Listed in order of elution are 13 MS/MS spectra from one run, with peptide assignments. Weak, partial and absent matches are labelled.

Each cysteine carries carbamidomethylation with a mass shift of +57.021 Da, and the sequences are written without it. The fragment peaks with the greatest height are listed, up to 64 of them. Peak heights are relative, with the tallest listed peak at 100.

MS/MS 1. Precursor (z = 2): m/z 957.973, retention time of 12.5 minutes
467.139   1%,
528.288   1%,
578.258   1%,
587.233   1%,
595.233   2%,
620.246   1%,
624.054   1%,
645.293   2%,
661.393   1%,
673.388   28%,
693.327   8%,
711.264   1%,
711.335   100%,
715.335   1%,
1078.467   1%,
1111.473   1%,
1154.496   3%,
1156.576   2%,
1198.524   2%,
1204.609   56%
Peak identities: none
ID: not identified

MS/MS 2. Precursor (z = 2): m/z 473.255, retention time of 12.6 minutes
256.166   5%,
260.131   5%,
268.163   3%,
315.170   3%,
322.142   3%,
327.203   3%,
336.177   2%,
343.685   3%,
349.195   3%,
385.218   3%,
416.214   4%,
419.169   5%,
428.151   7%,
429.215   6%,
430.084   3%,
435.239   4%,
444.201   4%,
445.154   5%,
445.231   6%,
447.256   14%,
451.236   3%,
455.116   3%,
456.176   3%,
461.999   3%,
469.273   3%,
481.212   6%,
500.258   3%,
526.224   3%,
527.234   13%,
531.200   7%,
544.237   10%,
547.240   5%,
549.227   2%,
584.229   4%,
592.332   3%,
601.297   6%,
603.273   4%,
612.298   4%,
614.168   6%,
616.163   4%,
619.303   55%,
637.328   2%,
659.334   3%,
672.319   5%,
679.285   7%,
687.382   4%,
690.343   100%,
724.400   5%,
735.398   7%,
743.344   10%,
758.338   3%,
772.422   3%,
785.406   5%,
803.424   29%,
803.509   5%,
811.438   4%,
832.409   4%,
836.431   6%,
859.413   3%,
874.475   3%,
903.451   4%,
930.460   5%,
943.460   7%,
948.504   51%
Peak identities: y4 (447.256) | y6 +GD (619.303) | y7 +A (690.343) | y8 +L (803.424) | b3 +AAL (256.166) | b4 +A (327.203) | y6-H2O (601.297)
ID: AALAGDSNVK
Match confidence: 99%
Also possible: n/a
Protein: Uncharacterized protein (SAMN05444388_101249, A0A1M5G4F5)
Position in protein: 26-35

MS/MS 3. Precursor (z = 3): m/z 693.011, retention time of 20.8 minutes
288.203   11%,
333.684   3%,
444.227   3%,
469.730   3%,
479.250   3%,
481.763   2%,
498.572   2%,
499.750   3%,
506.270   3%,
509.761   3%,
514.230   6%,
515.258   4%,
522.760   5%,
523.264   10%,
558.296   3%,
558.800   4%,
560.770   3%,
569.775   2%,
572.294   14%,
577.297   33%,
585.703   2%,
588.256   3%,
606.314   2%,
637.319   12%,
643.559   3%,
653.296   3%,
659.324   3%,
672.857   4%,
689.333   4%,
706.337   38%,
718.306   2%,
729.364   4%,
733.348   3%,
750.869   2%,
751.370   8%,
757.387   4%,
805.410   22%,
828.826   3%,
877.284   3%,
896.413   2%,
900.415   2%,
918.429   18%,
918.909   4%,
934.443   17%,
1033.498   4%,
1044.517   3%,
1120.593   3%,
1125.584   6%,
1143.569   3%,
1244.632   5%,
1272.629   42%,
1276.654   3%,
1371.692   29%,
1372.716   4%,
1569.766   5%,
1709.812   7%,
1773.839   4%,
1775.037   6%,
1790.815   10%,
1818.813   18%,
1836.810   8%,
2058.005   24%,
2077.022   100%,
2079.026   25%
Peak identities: y2 +IR (288.203) | y5 +SSD (577.297) | y6 +E (706.337) | y7 +V (805.410) | y8 +E (934.443) | y9 +V (1033.498) | y10^2+ +S (560.770) | y16^2+ (918.429) | b6 (757.387) | b8^2+ +EA (479.250) | b9 +S (1044.517) | b9^2+ (522.760) | b10 +V (1143.569) | b10^2+ (572.294) | b11 +E (1272.629) | b12 +V (1371.692) | b13^2+ +E (750.869) | y16-NH3 (1818.813) | b10-H2O (1125.584) | b14-H2O (1569.766) | a11 (1244.632) | precursor (2077.022)
ID: LKQSYHEASVEVESSDIR
Match confidence: 99%
Also possible: n/a
Protein: Saccharopine dehydrogenase [NAD(+), L-lysine-forming] (SAMN05444388_102345, A0A1M5J264)
Position in protein: 27-44

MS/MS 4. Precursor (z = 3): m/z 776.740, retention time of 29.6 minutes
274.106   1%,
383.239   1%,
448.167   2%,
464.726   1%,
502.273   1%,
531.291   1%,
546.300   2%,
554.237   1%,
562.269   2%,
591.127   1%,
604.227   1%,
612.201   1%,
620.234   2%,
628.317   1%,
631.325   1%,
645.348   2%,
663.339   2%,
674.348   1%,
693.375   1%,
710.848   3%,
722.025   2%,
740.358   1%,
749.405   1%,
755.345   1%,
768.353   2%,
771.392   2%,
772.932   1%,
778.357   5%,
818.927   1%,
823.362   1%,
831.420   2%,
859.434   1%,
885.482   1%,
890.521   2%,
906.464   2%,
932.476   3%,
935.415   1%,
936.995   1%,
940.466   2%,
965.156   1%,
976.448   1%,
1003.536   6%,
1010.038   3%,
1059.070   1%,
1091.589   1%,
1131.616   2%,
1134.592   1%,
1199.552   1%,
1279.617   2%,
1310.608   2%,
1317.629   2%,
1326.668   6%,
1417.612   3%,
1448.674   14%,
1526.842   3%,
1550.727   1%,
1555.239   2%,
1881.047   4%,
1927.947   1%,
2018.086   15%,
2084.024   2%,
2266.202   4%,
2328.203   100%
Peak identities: y3 +HVK (383.239) | y4 +Y (546.300) | y5 +F (693.375) | y8 +PNV (1003.536) | y8^2+ (502.273) | y9 +K (1131.616) | y11^2+ +GT (645.348) | y16 (1881.047) | y17 +H (2018.086) | b3 +M(ox)YH (448.167) | b11^2+ (663.339) | y14-H2O^2+ (818.927) | b16-H2O (1927.947) | precursor (2328.203)
ID: M(ox)YHLLEHVGTKPNVFYHVK
Match confidence: 90%
Also possible: n/a

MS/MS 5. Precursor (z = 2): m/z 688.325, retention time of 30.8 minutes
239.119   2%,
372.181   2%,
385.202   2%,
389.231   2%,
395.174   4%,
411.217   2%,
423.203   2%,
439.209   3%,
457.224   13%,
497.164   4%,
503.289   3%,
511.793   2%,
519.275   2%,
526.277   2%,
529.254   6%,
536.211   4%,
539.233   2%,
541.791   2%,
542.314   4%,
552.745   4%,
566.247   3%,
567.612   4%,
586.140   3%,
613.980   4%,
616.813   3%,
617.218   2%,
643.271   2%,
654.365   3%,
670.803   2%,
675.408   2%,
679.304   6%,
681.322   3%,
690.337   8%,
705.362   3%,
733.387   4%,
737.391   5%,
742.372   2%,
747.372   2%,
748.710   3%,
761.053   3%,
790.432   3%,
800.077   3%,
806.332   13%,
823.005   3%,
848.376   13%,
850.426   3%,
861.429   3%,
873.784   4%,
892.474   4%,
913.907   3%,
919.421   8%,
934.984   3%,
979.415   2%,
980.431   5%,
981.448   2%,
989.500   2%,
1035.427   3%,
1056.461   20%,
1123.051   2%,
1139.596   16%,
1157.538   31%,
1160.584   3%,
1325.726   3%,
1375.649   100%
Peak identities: y5 (643.271) | y6 +Y (806.332) | y7 +L (919.421) | y8 +H (1056.461) | y9 +T (1157.538) | b4 (457.224) | b7 +LYD (848.376) | b8 +M (979.415) | b4-H2O (439.209) | precursor-H2O^2+ (679.304) | internal-DMYS (497.164)
ID: AFTHLYDMYSK
Match confidence: 99%
Also possible: n/a
Protein: RNA polymerase sigma factor (BKM63_18445, A0A1J7CMF9)
Position in protein: 17-27

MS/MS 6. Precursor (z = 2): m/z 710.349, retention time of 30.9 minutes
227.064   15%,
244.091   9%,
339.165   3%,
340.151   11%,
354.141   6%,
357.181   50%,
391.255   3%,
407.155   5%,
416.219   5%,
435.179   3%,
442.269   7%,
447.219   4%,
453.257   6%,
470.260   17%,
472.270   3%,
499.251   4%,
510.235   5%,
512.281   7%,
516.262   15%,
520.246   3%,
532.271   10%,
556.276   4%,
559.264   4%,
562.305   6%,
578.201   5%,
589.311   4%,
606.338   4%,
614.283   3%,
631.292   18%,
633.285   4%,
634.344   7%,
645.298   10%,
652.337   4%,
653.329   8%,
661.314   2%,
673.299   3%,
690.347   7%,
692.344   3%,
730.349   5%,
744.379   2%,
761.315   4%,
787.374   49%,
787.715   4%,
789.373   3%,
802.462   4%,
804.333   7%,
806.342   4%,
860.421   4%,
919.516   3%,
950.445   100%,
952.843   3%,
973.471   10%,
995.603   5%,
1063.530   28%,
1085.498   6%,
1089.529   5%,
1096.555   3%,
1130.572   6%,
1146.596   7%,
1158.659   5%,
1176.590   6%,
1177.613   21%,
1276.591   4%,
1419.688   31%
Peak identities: y4 (516.262) | y5 +D (631.292) | y6 +V (730.349) | y7 +G (787.374) | y8 +Y (950.445) | y9 +I (1063.530) | y9^2+ (532.271) | y10 +L (1176.590) | b2 +DQ (244.091) | b3 +L (357.181) | b4 +I (470.260) | b6 +YG (690.347) | b2-NH3 (227.064) | b3-H2O (339.165) | b3-NH3 (340.151) | a4 (442.269) | internal-DTH (354.141)
ID: DQLIYGVDTHMK
Match confidence: 99%
Also possible: n/a
Protein: Sterol desaturase/sphingolipid hydroxylase, fatty acid hydroxylase superfamily (SAMN05444388_105109, A0A1M5NS54)
Position in protein: 240-251

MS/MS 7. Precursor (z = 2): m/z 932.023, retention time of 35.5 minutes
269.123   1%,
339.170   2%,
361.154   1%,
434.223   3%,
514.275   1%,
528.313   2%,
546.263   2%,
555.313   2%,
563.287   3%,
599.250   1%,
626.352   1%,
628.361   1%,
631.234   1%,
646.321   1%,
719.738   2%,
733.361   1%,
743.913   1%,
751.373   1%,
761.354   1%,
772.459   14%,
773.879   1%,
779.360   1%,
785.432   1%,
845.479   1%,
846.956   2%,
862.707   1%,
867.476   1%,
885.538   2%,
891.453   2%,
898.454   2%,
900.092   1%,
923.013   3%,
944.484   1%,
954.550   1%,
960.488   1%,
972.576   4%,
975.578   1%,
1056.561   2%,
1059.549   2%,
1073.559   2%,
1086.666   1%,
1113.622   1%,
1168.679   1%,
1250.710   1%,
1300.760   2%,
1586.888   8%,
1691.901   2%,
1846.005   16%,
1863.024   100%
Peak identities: y4 (434.223) | y7 +PLK (772.459) | y8 +I (885.538) | y9 +S (972.576) | y12 +NTI (1300.760) | y15 +TNA (1586.888) | b5 (563.287) | b8 +NTI (891.453) | y9-H2O (954.550) | y11-H2O (1168.679) | y15-NH3^2+ (785.432) | b5-NH3 (546.263) | b7-NH3 (761.354) | b9-H2O (960.488) | b10-H2O (1073.559) | precursor-H2O^2+ (923.013) | precursor (1863.024) | internal-PLKTD (555.313) | internal-PLKTDA (626.352)
ID: YLTNANTISIPLKTDAK
Match confidence: 90%
Also possible: n/a
Protein: Lipoprotein (SAMN05444388_105245, A0A1M5P7G3)
Position in protein: 78-94

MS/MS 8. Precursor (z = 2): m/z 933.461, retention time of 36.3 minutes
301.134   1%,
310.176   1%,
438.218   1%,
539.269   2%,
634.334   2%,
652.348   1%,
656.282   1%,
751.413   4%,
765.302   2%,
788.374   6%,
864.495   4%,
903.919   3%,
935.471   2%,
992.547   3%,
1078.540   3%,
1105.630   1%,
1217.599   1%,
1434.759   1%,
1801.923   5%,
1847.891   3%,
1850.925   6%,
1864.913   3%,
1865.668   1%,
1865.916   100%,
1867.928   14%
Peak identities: y2 +YK (310.176) | y9 (1078.540) | b2 +HY (301.134) | b6 (788.374) | y5-NH3 (634.334) | precursor (1865.916)
ID: HYLM(ox)NIPTNDIDLYK
Match confidence: 60%
Also possible: n/a

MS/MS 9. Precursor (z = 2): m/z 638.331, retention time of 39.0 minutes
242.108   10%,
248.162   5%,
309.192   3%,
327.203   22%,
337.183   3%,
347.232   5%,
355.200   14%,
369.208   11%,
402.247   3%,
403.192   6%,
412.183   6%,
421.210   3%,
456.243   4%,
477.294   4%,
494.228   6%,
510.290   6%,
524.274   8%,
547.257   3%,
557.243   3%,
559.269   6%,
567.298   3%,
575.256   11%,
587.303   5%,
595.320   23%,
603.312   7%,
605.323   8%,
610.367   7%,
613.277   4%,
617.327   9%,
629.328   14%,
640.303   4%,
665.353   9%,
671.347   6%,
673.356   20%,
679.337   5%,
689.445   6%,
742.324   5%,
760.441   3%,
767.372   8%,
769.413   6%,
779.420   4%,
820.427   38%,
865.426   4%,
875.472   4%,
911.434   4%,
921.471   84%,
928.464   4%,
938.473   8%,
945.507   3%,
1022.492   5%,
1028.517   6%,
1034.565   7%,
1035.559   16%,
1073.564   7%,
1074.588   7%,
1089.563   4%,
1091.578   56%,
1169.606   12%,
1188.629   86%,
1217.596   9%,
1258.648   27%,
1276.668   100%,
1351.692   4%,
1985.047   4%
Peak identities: y2 +TK (248.162) | y3 +V (347.232) | y4 +Y (510.290) | y5 +Y (673.356) | y5^2+ (337.183) | y6 +F (820.427) | y7 +T (921.471) | y8 +L (1034.565) | y9 +G (1091.578) | y10 +P (1188.629) | b4 (355.200) | b5 +T (456.243) | b6 +F (603.312) | b9 +YYV (1028.517) | y9-H2O (1073.564) | b8-H2O (911.434) | a4 (327.203) | precursor-H2O^2+ (629.328)
ID: SPGLTFYYVTK
Match confidence: 99%
Also possible: n/a

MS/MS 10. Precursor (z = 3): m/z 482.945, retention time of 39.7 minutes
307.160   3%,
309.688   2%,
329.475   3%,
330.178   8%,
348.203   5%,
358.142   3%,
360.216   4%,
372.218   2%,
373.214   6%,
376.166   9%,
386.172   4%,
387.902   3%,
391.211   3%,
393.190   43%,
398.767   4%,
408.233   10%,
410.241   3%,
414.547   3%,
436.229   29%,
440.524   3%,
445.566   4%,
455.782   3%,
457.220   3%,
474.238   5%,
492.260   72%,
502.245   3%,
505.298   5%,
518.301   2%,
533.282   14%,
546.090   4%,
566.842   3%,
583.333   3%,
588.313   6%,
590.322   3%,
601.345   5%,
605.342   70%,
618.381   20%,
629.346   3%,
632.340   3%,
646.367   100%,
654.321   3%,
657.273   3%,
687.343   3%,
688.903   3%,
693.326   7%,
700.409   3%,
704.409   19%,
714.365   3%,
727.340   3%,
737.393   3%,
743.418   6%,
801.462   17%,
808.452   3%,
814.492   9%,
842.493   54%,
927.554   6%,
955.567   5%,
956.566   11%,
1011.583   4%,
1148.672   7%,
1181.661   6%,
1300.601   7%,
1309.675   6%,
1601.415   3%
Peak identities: y3 +SMR (393.190) | y4 +V (492.260) | y5 +L (605.342) | y6 +V (704.409) | y7 +P (801.462) | y10 +HPL (1148.672) | b4 (436.229) | b5 +P (533.282) | b6 +L (646.367) | b7 +P (743.418) | b7^2+ (372.218) | b8 +V (842.493) | b9 +L (955.567) | y3-NH3 (376.166) | y5-NH3 (588.313) | b6-NH3 (629.346) | a4 (408.233) | a8 (814.492) | internal-IHP (348.203)
ID: ANIHPLPVLVSMR
Match confidence: 99%
Also possible: n/a
Protein: DNA mismatch repair protein (BKM63_18935, A0A1J7BQF9)
Position in protein: 453-465

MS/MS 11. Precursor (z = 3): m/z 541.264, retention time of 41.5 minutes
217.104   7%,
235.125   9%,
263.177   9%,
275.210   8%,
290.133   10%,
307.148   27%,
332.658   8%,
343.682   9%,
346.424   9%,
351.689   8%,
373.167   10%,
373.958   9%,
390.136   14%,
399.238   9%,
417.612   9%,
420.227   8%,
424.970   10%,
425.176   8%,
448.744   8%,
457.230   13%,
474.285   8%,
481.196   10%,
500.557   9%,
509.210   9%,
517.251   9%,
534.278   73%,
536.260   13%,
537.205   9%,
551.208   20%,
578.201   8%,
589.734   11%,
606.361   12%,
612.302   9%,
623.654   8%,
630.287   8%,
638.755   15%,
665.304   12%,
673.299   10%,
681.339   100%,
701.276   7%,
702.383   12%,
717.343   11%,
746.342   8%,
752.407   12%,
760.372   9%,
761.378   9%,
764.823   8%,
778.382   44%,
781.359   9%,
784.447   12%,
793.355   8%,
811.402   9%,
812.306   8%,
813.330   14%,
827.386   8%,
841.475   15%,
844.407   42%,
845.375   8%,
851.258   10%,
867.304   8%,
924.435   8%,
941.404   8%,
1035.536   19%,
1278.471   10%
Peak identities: y2 +CK (307.148) | y3 +L (420.227) | y4 +N (534.278) | y5 +F (681.339) | y6 +Y (844.407) | b6 (778.382) | y4-NH3 (517.251) | y5-NH3^2+ (332.658) | y6-NH3 (827.386) | y11-NH3^2+ (746.342) | b6-H2O (760.372) | b7-NH3 (924.435) | internal-EEM (390.136) | internal-FEEM (537.205)
ID: IKFEEMYFNLCK
Match confidence: 90%
Also possible: n/a

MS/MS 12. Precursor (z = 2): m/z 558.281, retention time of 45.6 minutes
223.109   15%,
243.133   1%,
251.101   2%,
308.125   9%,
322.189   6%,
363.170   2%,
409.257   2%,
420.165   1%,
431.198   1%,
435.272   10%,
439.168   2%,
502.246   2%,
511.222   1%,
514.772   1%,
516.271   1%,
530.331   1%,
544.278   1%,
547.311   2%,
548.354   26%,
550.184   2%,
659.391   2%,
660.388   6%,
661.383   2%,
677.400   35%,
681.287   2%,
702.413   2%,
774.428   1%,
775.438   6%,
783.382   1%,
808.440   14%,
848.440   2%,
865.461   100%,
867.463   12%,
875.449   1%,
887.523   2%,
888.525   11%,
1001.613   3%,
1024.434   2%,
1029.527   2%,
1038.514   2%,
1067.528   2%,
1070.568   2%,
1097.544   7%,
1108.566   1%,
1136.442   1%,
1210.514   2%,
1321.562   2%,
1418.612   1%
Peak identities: y2 +FR (322.189) | y3 +L (435.272) | y4 +L (548.354) | y5 +E (677.400) | y6 +M (808.440) | y7 +G (865.461) | y8^2+ +Y (514.772) | b2 +SY (251.101) | b3 +G (308.125) | b4 +M (439.168) | b6 +EL (681.287) | y5-H2O (659.391) | y7-NH3 (848.440) | a2 (223.109) | internal-EL (243.133) | internal-GMEL (431.198)
ID: SYGMELLFR
Match confidence: 99%
Also possible: n/a

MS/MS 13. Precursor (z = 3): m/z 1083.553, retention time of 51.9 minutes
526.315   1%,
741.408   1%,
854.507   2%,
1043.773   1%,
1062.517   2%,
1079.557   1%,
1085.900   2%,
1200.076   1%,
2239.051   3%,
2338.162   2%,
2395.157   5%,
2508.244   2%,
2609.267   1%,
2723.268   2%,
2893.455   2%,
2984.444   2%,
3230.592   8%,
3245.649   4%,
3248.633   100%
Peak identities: y19^2+ (1062.517) | y20 +D (2239.051) | y21 +V (2338.162) | y22 +G (2395.157) | y23 +L (2508.244) | y24 +T (2609.267) | y25 +N (2723.268) | y27 +GI (2893.455) | b5 (526.315) | b7 +NT (741.408) | b8 +L (854.507) | precursor (3248.633)
ID: LIEGINTLGVDMSDPNSQDDIVVSELHIPK
Match confidence: 90%
Also possible: n/a
Protein: cytochrome-c oxidase (SAMN05444388_101275, A0A1M6RCL9)
Position in protein: 196-225

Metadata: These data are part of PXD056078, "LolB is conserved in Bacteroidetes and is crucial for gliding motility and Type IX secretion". The sample analysed here came from Flavobacterium johnsoniae. Protease used: trypsin. Measured on timsTOF Pro.